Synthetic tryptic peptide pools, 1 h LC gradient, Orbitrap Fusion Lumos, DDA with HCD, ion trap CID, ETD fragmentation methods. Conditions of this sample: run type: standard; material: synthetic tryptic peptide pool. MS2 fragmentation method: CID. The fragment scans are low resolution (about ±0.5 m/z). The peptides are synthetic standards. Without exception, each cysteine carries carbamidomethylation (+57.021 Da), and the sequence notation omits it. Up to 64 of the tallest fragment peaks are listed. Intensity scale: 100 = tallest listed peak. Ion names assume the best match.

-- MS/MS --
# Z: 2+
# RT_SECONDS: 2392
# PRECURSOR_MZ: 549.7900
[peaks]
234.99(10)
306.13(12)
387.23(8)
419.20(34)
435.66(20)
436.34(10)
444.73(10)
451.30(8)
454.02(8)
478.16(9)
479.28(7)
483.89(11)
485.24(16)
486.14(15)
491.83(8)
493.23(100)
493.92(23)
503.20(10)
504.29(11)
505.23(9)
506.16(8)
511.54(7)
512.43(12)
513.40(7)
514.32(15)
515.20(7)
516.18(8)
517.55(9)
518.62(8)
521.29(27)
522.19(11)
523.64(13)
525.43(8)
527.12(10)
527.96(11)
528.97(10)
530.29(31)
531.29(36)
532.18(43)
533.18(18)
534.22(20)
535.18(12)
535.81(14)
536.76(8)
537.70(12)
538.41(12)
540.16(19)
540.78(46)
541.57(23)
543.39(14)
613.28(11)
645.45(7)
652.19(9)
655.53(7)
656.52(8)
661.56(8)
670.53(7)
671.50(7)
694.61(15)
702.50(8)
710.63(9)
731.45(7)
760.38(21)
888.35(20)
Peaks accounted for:
mz,ion
485.24,y3
613.28,y4
760.38,y5
888.35,y6
444.73,y6++
493.23,y7++
540.78,precursor-H2O++
Candidate: LPQFQYFR [99%]
PTMs: none; Monoisotopic mass: 1097.5658 Da; Mass error: -0.3 ppm; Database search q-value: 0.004; Cleavage: one end was not made by the enzyme; Order not shown by the fragments: Y6-R8